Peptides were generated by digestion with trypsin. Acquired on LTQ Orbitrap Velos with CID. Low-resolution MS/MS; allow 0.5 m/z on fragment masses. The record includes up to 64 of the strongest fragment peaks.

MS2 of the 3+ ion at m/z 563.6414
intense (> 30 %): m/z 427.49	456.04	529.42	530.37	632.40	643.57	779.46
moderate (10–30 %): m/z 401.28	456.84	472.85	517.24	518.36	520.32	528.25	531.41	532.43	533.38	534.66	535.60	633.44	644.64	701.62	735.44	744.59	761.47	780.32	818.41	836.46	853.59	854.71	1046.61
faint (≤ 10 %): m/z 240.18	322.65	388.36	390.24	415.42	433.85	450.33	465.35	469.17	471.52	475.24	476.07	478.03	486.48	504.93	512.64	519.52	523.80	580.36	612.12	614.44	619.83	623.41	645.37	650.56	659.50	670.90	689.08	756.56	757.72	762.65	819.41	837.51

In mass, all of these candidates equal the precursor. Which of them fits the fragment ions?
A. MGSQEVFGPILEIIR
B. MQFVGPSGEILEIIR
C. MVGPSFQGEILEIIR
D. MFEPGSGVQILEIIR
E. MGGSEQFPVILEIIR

Option A.

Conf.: near certain, 99%
Identified fragments: y(7)++ = 427.49, y(4) = 530.37, y(5) or y(11)++ = 643.57, y(8)++ = 456.04, y(9)++ = 529.42, b(7) or y(14)++ = 779.46, b(6) = 632.40, b(8) = 836.46, y(3) = 401.28, b(7)-H2O = 761.47, y(4) 13C = 531.41, y(7) = 853.59, b(13)++ = 701.62, b(5) = 533.38, b(6) 13C = 633.44, b(10) = 1046.61, y(7) 13C = 854.71, b(8)-H2O = 818.41, b(6)-H2O = 614.44, b(8) 13C = 837.51, y(6) = 756.56, b(7)++ = 390.24, b(10)++ = 523.80, y(5)++ = 322.65, b(7)-H2O 13C = 762.65, b(11)++ = 580.36